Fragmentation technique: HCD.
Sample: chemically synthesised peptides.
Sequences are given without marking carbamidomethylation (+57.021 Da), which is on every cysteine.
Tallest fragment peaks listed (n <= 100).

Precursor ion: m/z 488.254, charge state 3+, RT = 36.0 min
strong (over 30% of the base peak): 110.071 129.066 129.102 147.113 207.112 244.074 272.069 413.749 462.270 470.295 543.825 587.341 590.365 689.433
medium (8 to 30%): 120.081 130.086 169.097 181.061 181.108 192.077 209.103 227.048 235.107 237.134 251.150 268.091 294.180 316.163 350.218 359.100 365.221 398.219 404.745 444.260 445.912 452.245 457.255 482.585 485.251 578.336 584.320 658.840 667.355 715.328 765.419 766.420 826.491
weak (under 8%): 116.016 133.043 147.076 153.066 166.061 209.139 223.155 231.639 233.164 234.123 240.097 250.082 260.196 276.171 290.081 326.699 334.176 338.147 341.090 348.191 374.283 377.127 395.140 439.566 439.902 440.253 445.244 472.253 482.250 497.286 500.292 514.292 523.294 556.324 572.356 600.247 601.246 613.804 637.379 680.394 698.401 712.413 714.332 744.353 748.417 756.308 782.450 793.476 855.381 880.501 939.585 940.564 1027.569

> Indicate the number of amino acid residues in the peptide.
Peptide length = 12 residues.

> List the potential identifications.
ECSFLHVKPAFK
Assignment confidence: 0.99

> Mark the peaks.
587.341 [y10^2+]; 413.749 [y7^2+]; 462.270 [y4]; 470.295 [y8^2+]; 129.102 [y1-18]; 147.113 [y1]; 207.112 [int(SF-28)]; 689.433 [y6]; 272.069 [b2-18]; 110.071 [H immonium]; 543.825 [y9^2+]; 590.365 [y5]; 130.086 [y1-17]; 826.491 [y7]; 120.081 [F immonium]; 294.180 [y2]; 235.107 [int(SF)]; 485.251 [int(SFLH)]; 251.150 [int(LH)]; 237.134 [int(HV)]; 359.100 [b3-18]; 667.355 [y11^2+]; 578.336 [y10-18^2+]; 350.218 [int(LHV)]; 444.260 [y4-18]; 169.097 [int(PA)]; 398.219 [int(FLH)]; 365.221 [y3]; 658.840 [y11-17^2+]; 482.585 [p-18^3+ isotope]; 316.163 [int(PAF)]; 133.043 [C(cam) immonium]; 756.308 [b6-18]; 290.081 [b2]; 276.171 [y2-18]; 445.244 [y4-17]; 231.639 [y4^2+]; 482.250 [p-18^3+]; 209.139 [int(HV-28)]; 223.155 [int(LH-28)]; 395.140 [int(CSF)]; 855.381 [b7-18]; 348.191 [y3-17]; 377.127 [int(CSF-18)]; 497.286 [int(FLHV)]